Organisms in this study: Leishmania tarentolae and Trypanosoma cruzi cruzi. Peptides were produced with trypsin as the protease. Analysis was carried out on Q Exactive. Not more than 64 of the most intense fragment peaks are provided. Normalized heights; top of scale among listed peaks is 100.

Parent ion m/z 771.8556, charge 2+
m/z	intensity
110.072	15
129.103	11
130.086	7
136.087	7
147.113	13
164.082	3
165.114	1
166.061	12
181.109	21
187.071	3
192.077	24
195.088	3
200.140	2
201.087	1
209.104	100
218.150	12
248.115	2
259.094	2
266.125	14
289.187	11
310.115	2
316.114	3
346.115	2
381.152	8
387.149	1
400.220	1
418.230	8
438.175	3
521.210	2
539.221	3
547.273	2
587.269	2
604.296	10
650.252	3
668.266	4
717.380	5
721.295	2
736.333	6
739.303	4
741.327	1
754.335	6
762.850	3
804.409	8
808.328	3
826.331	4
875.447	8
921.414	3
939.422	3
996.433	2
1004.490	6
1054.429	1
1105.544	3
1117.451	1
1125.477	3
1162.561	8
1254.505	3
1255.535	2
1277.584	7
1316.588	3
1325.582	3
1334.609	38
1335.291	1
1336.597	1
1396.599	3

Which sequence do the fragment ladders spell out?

For precursor m/z 771.8556 and charge 2+: neutral mass 1541.697 Da.

Starting from water plus a proton (19.018), the y series reads from the C-terminus:
y1 147.113: +128.095 = K
y2 218.150: +71.037 = A
y3 289.187: +71.037 = A
y4 418.230: +129.043 = E
y5 547.273: +129.043 = E
y6 604.296: +57.023 = G
y7 717.380: +113.084 = L/I
y8 804.409: +87.029 = S
y9 875.447: +71.038 = A
y10 1004.490: +129.043 = E
y11 1105.544: +101.054 = T
y12 1162.561: +57.017 = G
y13 1277.584: +115.023 = D
y14 1334.609: +57.025 = G
Remaining mass between the last y ion and MH+: 208.09 = possibly A + H (order not shown)

From a start of one proton (1.007), the b ions read from the N-terminal end:
b2 209.104: +208.097 = possibly A + H (order not shown)
b3 266.125: +57.021 = G
b4 381.152: +115.027 = D
b5 438.175: +57.023 = G
b6 539.221: +101.046 = T
b7 668.266: +129.045 = E
b8 739.303: +71.037 = A
b9 826.331: +87.028 = S
b10 939.422: +113.091 = L/I
b11 996.433: +57.011 = G
b12 1125.477: +129.044 = E
b? 1396.599: +271.122 = possibly D + R (order not shown)
MH+ minus water minus the last b ion: 128.09 = K

The steps fix <gap 208.097>GDGTEASLGEEAAK, where a mass stands for residues that they leave open. Mass does not tell L from I, so L stands for either.

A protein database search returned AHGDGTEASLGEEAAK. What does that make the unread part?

208.097 Da is AH, whose residues add up to 208.096.
Its calculated mass is 1541.696 Da, and the precursor gives 1541.697.

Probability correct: 0.99
Labelled peaks: y1 at 147.113; y2 at 218.150; y3 at 289.187; y4 at 418.230; y5 at 547.273; y6 at 604.296; y7 at 717.380; y8 at 804.409; y9 at 875.447; y10 at 1004.490; y11 at 1105.544; y12 at 1162.561; y13 at 1277.584; y14 at 1334.609; y15++ at 736.333; b2 at 209.104; b3 at 266.125; b4 at 381.152; b5 at 438.175; b6 at 539.221; b7 at 668.266; b8 at 739.303; b9 at 826.331; b10 at 939.422; b11 at 996.433; b12 at 1125.477; b15 at 1396.599; y1-H2O at 129.103; y1-NH3 at 130.086; y2-H2O at 200.140; y4-H2O at 400.220; y6-NH3 at 587.269; y14-H2O at 1316.588; b3-H2O at 248.115; b6-H2O at 521.210; b7-H2O at 650.252; b8-H2O at 721.295; b9-H2O at 808.328; b10-H2O at 921.414; a2 at 181.109; precursor-H2O++ at 762.850; GE internal at 187.071; HG internal at 195.088; EA internal at 201.087; EE internal at 259.094; HGD internal at 310.115; GEE internal at 316.114; GEEA internal at 387.149; Imm-H at 110.072